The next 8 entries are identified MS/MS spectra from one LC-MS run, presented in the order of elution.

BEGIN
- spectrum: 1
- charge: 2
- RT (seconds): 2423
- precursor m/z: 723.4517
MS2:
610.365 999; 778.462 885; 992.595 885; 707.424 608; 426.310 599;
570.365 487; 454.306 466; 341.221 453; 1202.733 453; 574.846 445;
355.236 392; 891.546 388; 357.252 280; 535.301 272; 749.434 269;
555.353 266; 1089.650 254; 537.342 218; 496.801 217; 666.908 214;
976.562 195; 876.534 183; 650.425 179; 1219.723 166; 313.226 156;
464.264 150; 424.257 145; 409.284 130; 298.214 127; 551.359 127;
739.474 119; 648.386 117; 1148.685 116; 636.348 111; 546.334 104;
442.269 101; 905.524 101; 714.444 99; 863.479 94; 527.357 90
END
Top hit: LLAGVTIAHGGVIPK
Est. probability: 99%
Alternative assignments: n/a
Matched peaks: 298.214 -> b3 | 341.221 -> int LAGV | 355.236 -> b4 | 357.252 -> y3 | 426.310 -> a5 | 454.306 -> b5 | 496.801 -> y10++ | 527.357 -> a6 | 537.342 -> b6-H2O | 546.334 -> y11++ | 555.353 -> b6 | 570.365 -> y6 | 574.846 -> y12++ | 610.365 -> y13++ | 650.425 -> b7-H2O | 666.908 -> y14++ | 707.424 -> y7 | 714.444 -> prec-H2O++ | 739.474 -> b8 | 778.462 -> y8 | 876.534 -> b9 | 891.546 -> y9 | 992.595 -> y10 | 1089.650 -> b12 | 1148.685 -> y12 | 1202.733 -> b13 | 1219.723 -> y13

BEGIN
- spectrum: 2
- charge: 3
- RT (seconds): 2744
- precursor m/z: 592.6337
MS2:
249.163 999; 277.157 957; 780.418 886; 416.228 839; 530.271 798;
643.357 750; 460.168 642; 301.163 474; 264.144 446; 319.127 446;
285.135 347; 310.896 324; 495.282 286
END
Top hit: YLDENTIFHLNPSGR
Est. probability: 90%
Alternative assignments: n/a
Matched peaks: 249.163 -> a2 | 277.157 -> b2 | 285.135 -> int FH | 301.163 -> y3-H2O | 416.228 -> y4 | 460.168 -> int DENT | 530.271 -> y5 | 643.357 -> y6 | 780.418 -> y7

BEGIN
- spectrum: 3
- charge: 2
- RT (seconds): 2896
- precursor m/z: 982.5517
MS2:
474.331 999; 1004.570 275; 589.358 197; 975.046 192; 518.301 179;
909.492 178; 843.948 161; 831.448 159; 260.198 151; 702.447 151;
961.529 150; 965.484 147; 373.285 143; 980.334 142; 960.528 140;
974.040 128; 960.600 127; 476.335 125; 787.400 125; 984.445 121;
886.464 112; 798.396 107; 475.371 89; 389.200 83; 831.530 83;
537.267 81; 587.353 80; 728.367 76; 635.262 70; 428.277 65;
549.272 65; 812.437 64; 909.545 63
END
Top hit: HLQLAIRGDEELDTLIK
Est. probability: 90%
Alternative assignments: n/a
Matched peaks: 260.198 -> y2 | 373.285 -> y3 | 474.331 -> y4 | 589.358 -> y5 | 702.447 -> y6 | 787.400 -> b14-H2O++ | 843.948 -> b15-H2O++ | 909.492 -> b16++ | 960.528 -> y8 | 961.529 -> y8 13C | 974.040 -> prec-NH3++ | 1004.570 -> b9

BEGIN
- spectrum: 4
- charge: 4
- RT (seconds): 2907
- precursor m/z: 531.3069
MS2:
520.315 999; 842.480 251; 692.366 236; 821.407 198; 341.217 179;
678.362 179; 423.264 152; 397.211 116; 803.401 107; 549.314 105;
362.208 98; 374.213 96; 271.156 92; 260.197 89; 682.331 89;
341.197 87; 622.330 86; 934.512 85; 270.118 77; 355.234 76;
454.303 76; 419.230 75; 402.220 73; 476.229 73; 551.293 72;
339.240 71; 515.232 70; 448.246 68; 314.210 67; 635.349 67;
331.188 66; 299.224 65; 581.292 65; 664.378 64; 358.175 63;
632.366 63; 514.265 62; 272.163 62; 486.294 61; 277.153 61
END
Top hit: LLLQVAGHKDLLEGDPYLK
Est. probability: 90%
Alternative assignments: n/a
Matched peaks: 260.197 -> y2 | 341.217 -> int LQV | 355.234 -> int LLQ | 423.264 -> y3 | 454.303 -> int LLQV | 520.315 -> y4 | 635.349 -> y5 | 692.366 -> y6 | 803.401 -> y7-H2O | 821.407 -> y7

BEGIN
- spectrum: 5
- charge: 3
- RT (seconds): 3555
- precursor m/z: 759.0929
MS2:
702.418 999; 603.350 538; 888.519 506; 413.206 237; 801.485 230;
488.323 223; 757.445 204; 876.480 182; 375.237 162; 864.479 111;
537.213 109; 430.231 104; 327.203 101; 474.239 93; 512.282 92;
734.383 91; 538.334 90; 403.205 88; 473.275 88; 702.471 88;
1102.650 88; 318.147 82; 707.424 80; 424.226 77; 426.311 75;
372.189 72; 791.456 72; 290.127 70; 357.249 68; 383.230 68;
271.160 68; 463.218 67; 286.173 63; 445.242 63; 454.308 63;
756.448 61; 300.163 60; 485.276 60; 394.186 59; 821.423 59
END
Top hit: LTGMAFRVPTVDVSVVDLTVR
Est. probability: 90%
Alternative assignments: n/a
Matched peaks: 375.237 -> y3 | 403.205 -> b4 | 413.206 -> int PTVD | 430.231 -> b8-NH3++ | 474.239 -> b5 | 488.323 -> y4 | 603.350 -> y5 | 702.418 -> y6 | 801.485 -> y7 | 876.480 -> b8 | 888.519 -> y8

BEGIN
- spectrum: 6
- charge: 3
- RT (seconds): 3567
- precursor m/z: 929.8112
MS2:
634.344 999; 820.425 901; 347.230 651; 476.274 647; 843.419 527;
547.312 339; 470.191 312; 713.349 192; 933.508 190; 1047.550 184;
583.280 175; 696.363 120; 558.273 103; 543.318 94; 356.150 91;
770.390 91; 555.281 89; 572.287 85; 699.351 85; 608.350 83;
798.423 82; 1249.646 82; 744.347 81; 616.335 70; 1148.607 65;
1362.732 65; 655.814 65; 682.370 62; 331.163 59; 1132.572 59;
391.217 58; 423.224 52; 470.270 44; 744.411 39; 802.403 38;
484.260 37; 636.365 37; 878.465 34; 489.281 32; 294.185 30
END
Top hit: SVYAHWVPEENIITTNLWSAELSK
Est. probability: 99%
Alternative assignments: n/a
Matched peaks: 347.230 -> y3 | 356.150 -> int PEE | 470.191 -> int PEEN | 476.274 -> y4 | 547.312 -> y5 | 558.273 -> b5 | 616.335 -> y6-H2O | 634.344 -> y6 | 696.363 -> int PEENII | 713.349 -> b12++ | 744.347 -> b6 | 802.403 -> y7-H2O | 820.425 -> y7 | 843.419 -> b7 | 933.508 -> y8 | 1047.550 -> y9 | 1148.607 -> y10 | 1249.646 -> y11 | 1362.732 -> y12

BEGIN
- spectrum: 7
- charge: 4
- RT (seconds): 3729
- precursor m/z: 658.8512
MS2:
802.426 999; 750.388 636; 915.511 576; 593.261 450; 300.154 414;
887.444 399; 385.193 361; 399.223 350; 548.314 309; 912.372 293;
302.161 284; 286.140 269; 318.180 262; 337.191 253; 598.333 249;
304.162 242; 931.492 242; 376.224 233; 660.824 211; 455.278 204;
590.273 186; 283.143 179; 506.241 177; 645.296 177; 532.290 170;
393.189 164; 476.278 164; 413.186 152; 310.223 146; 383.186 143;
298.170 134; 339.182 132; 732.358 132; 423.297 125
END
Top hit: VINDRFGIVEGLMTTVHAMTATQK
Est. probability: 90%
Alternative assignments: n/a
Matched peaks: 286.140 -> int VEG | 376.224 -> y3 | 399.223 -> int GIVE | 548.314 -> y5 | 598.333 -> b5 | 750.388 -> y7 | 802.426 -> b7 | 887.444 -> y8 | 915.511 -> b8

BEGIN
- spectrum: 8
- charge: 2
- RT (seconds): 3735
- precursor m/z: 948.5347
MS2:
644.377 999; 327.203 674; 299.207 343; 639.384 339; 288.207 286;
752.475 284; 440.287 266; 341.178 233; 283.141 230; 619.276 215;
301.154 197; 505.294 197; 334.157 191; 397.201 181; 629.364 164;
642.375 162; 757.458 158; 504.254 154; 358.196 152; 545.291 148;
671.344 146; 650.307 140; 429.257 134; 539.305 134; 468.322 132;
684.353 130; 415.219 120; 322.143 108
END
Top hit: NVLLQALEEELPTGTIR
Est. probability: 90%
Alternative assignments: n/a
Matched peaks: 288.207 -> y2 | 299.207 -> a3 | 327.203 -> b3 | 440.287 -> b4 | 639.384 -> b6 | 644.377 -> y6 | 752.475 -> b7 | 757.458 -> y7

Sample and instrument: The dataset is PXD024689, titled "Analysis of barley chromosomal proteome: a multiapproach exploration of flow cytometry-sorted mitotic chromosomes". The sample was prepared from Hordeum vulgare. Recorded for this sample: strain: Morex. Digestion enzyme: trypsin. The measurements were made on maXis.